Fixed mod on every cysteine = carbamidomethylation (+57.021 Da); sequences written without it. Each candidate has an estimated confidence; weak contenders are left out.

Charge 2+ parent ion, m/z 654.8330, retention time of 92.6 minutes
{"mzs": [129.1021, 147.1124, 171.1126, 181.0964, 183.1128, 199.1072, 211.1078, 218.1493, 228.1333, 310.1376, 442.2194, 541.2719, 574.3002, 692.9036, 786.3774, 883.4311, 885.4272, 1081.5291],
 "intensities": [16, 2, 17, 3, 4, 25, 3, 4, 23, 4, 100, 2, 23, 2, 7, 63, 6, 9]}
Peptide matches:
1. LNPTPPDPMQAK: very strong, 99%
Elemental formula: C57H93N15O18S | Calculated monoisotopic mass: 1307.6544 Da | Error: -2.2 ppm | Matched intensity: 96% | Bond coverage: 6 of 11 | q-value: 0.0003 | From protein: Membrane protein insertase YidC (yidC, P0A140) | Protein positions: 498-509 | Organism: Pseudomonas putida | Neutral mass: 1307.651 Da | Order not fixed by the main ion series: L1-N2, P3-T4, P6-D7, P8-Q10
Fragment matches:
147.1124: y1
218.1493: y2
574.3002: y5
786.3774: y7
883.4311: y8
442.2194: y8++
1081.5291: y10
541.2719: y10++
228.1333: b2
129.1021: y1-H2O
211.1078: b2-NH3
171.1126: int. PT-CO
181.0964: int. PT-H2O
199.1072: int. PT
310.1376: int. PPD

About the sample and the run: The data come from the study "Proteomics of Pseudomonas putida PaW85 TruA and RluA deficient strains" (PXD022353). The sample is from Pseudomonas putida KT2440. Conditions of this sample: strain: PaW85 (KT2440 isogenic); material: whole cells; genotype: truA deletion; medium: M9 glucose + casamino acids; time: mid-log phase. Digest: trypsin. These spectra were measured on LTQ Orbitrap XL.